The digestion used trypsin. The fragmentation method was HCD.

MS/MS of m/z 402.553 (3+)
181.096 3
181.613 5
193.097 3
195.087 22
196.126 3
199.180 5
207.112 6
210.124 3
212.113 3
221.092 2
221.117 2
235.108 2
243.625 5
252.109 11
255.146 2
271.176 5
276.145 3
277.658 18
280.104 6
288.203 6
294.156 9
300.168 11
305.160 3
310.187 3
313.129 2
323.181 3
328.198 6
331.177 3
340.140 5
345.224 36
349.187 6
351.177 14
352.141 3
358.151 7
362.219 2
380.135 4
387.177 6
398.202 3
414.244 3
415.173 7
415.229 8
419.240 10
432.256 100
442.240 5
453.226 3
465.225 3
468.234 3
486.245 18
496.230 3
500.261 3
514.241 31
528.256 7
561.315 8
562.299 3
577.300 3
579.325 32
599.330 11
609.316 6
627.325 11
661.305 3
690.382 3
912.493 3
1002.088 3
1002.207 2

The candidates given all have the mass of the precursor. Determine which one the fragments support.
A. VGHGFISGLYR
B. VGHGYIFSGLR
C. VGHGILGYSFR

B
For the b and y ions, the match counts are 3 for A, 9 for B and 3 for C.

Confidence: high, 99%
Assigned peaks:
  432.256 y4
  345.224 y3
  579.325 y5
  514.241 b5
  195.087 int. GH
  486.245 a5
  351.177 b4
  627.325 b6
  599.330 a6
  252.109 int. GHG
  294.156 b3
  561.315 y5-H2O
  415.229 y4-NH3
  415.173 int. GHGY
  358.151 int. HGY
  328.198 y3-NH3
  288.203 y2
  207.112 int. FS-CO
  609.316 b6-H2O
  271.176 y2-NH3
  414.244 y4-H2O
  323.181 a4
  496.230 b5-H2O
  193.097 int. GY-CO
  305.160 b6-H2O++
  276.145 b3-H2O
  562.299 y5-NH3
  912.493 y8
  221.092 int. GY
  235.108 int. FS